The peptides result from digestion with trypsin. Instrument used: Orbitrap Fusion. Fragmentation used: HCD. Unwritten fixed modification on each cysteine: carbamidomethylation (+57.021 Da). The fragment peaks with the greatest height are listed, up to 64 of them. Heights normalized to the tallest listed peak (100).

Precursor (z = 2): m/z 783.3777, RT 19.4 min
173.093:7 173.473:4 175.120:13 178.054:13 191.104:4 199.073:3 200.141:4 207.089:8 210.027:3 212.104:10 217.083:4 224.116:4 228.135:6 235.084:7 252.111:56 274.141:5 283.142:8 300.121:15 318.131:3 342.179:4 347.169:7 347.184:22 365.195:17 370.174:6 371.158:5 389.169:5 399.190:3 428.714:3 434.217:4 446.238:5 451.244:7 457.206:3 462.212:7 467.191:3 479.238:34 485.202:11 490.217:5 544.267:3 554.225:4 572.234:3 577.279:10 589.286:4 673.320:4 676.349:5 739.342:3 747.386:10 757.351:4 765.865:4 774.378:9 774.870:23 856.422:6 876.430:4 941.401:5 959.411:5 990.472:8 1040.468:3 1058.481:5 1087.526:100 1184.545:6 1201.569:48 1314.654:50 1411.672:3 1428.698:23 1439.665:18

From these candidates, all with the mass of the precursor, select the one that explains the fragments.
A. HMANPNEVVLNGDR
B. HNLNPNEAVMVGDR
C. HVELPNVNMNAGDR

The answer is HNLNPNEAVMVGDR, option B. Match counts for b and y ions: 4 for A, 16 for B and 4 for C.

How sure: 0.99
Peak identities: y1 175.12; NL-CO internal 200.14; NP internal 212.10; a2 224.12; NL internal 228.14; b2-NH3 235.08; b2 252.11; NLN internal 342.18; y3 347.17; b3-H2O 347.18; b3 365.20; y4 446.24; a4 451.24; b4-NH3 462.21; b4 479.24; y10++ 544.27; y5 577.28; y6 676.35; y7 747.39; parent-H2O++ 774.38; parent-NH3++ 774.87; y8 876.43; y9 990.47; y10 1087.53; y11-NH3 1184.55; y11 1201.57; y12 1314.65; y13-NH3 1411.67; y13 1428.70